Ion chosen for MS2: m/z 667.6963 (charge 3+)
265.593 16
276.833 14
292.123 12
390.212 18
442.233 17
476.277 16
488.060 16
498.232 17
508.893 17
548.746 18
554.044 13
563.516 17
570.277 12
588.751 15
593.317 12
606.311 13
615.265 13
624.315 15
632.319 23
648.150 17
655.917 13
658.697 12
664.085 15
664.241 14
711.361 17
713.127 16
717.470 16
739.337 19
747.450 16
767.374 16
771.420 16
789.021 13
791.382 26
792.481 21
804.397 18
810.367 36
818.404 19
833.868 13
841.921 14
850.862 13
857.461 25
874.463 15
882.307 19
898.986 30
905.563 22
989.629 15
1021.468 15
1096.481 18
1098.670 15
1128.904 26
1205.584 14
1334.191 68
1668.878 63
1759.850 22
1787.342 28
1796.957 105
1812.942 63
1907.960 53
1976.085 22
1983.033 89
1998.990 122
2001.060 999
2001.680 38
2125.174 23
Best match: GFKGAYDAQGTLSKIFKLG (prob. 99%)
Modified residues: none
Theoretical neutral mass: 2000.0731 Da
Precursor mass error: -3.0 ppm
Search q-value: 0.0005
Protein match: Myelin basic protein (Mbp, P02688)
Position in protein: 164-182
Taxon: Rattus norvegicus
Neutral mass: 2000.067 Da
Order not fixed by the main ion series: G1-F2, A5-Y6, Q9-G10, S13-K17, L18-G19
Annotation:
mz,ion
390.212,b4
498.232,b10++
548.746,b11++
606.311,b6-H2O
624.315,b6
739.337,b7
792.481,y7
810.367,b8
898.986,y17++
905.563,y8
989.629,y9-NH3
1096.481,b11
1668.878,y16
1796.957,y17
1812.942,b17
1907.960,b18-H2O
2001.060,precursor

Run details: Organism(s): Rattus norvegicus. Prep note: protease digestion skipped. Source instrument: timsTOF Pro 2.